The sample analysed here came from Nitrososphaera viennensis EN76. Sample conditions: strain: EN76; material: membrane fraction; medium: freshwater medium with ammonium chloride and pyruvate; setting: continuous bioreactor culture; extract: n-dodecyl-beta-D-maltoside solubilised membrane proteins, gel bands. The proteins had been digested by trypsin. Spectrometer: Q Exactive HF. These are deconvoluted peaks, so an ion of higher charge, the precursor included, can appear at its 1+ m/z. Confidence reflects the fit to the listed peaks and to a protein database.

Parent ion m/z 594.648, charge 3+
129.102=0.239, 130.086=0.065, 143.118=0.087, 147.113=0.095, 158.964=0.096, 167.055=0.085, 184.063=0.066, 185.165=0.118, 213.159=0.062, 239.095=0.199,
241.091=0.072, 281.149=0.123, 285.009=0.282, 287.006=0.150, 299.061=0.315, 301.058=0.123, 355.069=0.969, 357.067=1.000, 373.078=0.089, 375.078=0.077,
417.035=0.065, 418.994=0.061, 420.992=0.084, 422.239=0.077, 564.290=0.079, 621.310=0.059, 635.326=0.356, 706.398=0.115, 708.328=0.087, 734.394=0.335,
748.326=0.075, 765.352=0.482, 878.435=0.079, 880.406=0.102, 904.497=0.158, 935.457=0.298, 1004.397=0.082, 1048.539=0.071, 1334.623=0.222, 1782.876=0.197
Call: INHAQAVIGLGNGDFQK, very strong
Monoisotopic mass: 1780.9220 Da
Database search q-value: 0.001
From protein: ABC uptake transporter, substrate-binding protein (NVIE_024150, A0A060HND3)
Species: Nitrososphaera viennensis
Peptide ends: one end was not made by the enzyme
Annotated peaks:
129.102,y1-H2O
130.086,y1-NH3
147.113,y1
422.239,y3
564.290,b5
635.326,b6
706.398,a7
708.328,y6
734.394,b7
748.326,y7-NH3
765.352,y7
878.435,y8
904.497,b9
935.457,y9
1048.539,y10